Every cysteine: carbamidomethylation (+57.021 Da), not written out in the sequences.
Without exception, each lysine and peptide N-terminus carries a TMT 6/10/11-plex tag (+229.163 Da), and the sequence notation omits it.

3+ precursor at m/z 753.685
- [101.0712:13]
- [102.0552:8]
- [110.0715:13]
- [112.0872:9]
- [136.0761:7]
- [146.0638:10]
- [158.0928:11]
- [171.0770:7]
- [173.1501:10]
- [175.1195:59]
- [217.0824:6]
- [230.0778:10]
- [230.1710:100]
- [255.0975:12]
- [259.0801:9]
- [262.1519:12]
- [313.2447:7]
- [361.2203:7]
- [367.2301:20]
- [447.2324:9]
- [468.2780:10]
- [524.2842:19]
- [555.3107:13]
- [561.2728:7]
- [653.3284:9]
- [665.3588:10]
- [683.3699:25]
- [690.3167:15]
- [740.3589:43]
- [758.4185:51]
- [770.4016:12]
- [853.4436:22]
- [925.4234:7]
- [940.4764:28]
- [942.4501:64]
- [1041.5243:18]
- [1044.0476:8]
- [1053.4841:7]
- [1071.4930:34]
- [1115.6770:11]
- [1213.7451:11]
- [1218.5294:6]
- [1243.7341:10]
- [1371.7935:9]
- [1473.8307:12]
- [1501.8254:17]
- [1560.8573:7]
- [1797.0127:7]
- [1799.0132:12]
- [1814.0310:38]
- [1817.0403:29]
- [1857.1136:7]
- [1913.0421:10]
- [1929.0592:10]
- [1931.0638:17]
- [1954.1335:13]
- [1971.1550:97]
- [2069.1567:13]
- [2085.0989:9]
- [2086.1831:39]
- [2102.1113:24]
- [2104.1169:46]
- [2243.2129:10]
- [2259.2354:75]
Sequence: HTSQSGDEM(+15.99)TSLSEYVSR
Posterior probability: 0.99
Calculated monoisotopic mass: 2258.0324 Da | Observed mass: 2258.033 Da
Ion assignments: {"y1": 175.12, "y2": 262.15, "y3": 361.22, "y4": 524.28, "y5": 653.33, "y6": 740.36, "y7": 853.44, "y8": 940.48, "y9": 1041.52, "b1": 367.23, "b2": 468.28, "b3": 555.31, "b4": 683.37, "b5": 770.40, "b7": 942.45, "b8": 1071.49, "b9": 1218.53, "y1-17": 158.09, "b4-18": 665.36, "b7-17": 925.42, "b8-18": 1053.48, "imm Q": 101.07, "imm E": 102.06, "imm H": 110.07, "imm R-17": 112.09, "imm Y": 136.08, "tag ion": 230.17}

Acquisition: Taxonomy: Homo sapiens. Conditions of this sample: strain: iPSC line with NKX2-1 GFP and SFTPC tdTomato reporters; material: iPSC-derived alveolar epithelial type 2 cells; genotype: doxycycline-inducible KRAS G12D in AAVS1; extract: whole proteome; tmt mix: doxycycline vs vehicle. Proteins were cut into peptides with trypsin. Instrument | Q Exactive HF-X. Fragments with a clear isotope pattern were recalculated as singly charged ions.